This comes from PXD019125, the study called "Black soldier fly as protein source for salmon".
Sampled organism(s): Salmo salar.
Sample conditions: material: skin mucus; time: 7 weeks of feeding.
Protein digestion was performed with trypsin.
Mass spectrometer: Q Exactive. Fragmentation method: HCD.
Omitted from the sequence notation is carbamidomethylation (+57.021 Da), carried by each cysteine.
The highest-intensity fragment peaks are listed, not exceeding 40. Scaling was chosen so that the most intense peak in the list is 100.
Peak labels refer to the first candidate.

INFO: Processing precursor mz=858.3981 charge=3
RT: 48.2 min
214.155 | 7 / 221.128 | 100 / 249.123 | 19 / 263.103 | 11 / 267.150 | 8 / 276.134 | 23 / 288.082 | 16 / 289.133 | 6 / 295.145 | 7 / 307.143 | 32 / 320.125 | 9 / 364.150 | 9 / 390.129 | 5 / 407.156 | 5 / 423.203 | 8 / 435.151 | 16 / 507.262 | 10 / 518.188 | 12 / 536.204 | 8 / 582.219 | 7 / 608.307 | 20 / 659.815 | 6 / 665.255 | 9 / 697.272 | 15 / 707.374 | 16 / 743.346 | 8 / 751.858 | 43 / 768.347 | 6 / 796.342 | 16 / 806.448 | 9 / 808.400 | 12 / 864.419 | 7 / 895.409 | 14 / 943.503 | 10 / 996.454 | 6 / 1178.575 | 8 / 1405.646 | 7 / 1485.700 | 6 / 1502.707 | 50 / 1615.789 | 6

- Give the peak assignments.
  m/z 307.14: y2
m/z 507.26: y4
m/z 608.31: y5
m/z 707.37: y6
m/z 806.45: y7
m/z 943.50: y8
m/z 659.82: y11^2
m/z 1405.65: y12
m/z 1502.71: y13
m/z 751.86: y13^2
m/z 1615.79: y14
m/z 808.40: y14^2
m/z 249.12: b2
m/z 364.15: b3
m/z 536.20: b5
m/z 289.13: y2-H2O
m/z 743.35: y13-NH3^2
m/z 518.19: b5-H2O
m/z 665.26: b6-H2O
m/z 221.13: a2
m/z 263.10: int(FD)
m/z 267.15: int(FF-CO)
m/z 276.13: int(FQ)
m/z 288.08: int(DGD)
m/z 295.15: int(FF)
m/z 320.13: int(FDG)
m/z 423.20: int(FFQ)
m/z 435.15: int(FDGD)
m/z 697.27: int(PSTCNH)

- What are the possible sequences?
  TFDGDFFQLPSTCNHVVTSLCK - 0.99

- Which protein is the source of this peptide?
  Mucin-5AC (LOC106587462, A0ABM3E1Z7), residues 66 to 87 (shared; other genes: 1).

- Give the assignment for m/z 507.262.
  For m/z 507.262, the assignment is y4: the last 4 residues (SLCK), charge 1+.

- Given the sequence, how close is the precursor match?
  Theoretical m/z 858.3982; mass error -0.1 ppm.

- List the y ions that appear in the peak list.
  y2, y4, y5, y6, y7, y8, y11, y12, y13 and y14.